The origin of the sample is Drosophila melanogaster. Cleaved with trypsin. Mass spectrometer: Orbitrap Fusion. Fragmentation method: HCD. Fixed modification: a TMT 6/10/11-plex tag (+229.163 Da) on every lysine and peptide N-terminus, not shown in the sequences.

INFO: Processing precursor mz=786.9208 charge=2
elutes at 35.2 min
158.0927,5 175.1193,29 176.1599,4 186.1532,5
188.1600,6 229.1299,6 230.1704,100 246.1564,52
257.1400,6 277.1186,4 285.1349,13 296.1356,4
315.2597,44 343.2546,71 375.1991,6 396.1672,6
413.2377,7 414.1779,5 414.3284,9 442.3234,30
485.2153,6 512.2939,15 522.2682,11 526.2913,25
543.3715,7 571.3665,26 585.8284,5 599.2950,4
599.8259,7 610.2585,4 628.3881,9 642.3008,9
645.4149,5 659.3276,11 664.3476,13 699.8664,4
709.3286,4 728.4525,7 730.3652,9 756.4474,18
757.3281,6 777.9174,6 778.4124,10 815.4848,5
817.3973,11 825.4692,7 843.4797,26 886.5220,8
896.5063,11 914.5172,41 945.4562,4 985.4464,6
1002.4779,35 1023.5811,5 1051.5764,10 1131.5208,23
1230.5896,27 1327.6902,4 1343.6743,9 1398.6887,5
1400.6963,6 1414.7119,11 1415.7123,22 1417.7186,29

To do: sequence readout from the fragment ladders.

For precursor m/z 786.9208 and charge 2+: neutral mass 1571.827 Da.

From the C-terminus, the y series, with water plus one proton (19.018) as its origin:
y1 175.1193: +156.1015 = R
y2 246.1564: +71.0371 = A
y3 375.1991: +129.0427 = E
y4 522.2682: +147.0691 = F
y5 659.3276: +137.0594 = H
y6 730.3652: +71.0376 = A
y7 817.3973: +87.0321 = S
y8 945.4562: +128.0589 = Q
y9 1002.4779: +57.0217 = G
y10 1131.5208: +129.0429 = E
y11 1230.5896: +99.0688 = V
The whole peptide (MH+) lies 342.24 above the last y ion, matching L/I with the terminal +229.16

b series | from N-terminus | start H+ (1.007):
b1 343.2546: +342.2473 = L/I with the terminal +229.16
b2 442.3234: +99.0688 = V
b3 571.3665: +129.0431 = E
b4 628.3881: +57.0216 = G
b5 756.4474: +128.0593 = Q
b6 843.4797: +87.0323 = S
b7 914.5172: +71.0375 = A
b8 1051.5764: +137.0592 = H
b10 1327.6902: +276.1138 = possibly E + F (order not shown)
MH+ less water exceeds the last b ion by 227.13, corresponding to possibly A + R, or L/I + N, or Q + V (order not shown)

The peptide that matches is LVEGQSAHFEAR, with a calculated mass of 1571.826 Da. Telling L from I takes more than these masses.

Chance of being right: 0.99
What each peak is:
* 175.1193 = y1
* 246.1564 = y2
* 375.1991 = y3
* 522.2682 = y4
* 659.3276 = y5
* 730.3652 = y6
* 817.3973 = y7
* 945.4562 = y8
* 1002.4779 = y9
* 1131.5208 = y10
* 1230.5896 = y11
* 343.2546 = b1
* 442.3234 = b2
* 571.3665 = b3
* 628.3881 = b4
* 756.4474 = b5
* 843.4797 = b6
* 914.5172 = b7
* 1051.5764 = b8
* 526.2913 = b8++
* 599.8259 = b9++
* 1327.6902 = b10
* 664.3476 = b10++
* 699.8664 = b11++
* 158.0927 = y1-NH3
* 229.1299 = y2-NH3
* 642.3008 = y5-NH3
* 985.4464 = y9-NH3
* 825.4692 = b6-H2O
* 896.5063 = b7-H2O
* 315.2597 = a1
* 414.3284 = a2
* 543.3715 = a3
* 728.4525 = a5
* 815.4848 = a6
* 886.5220 = a7
* 1023.5811 = a8
* 777.9174 = precursor-H2O++
* 778.4124 = precursor-NH3++
* 257.1400 = HF-CO internal
* 277.1186 = FE internal
* 285.1349 = HF internal
* 296.1356 = SAH internal
* 396.1672 = HFE-H2O internal
* 414.1779 = HFE internal
* 485.2153 = AHFE internal
* 230.1704 = whole tag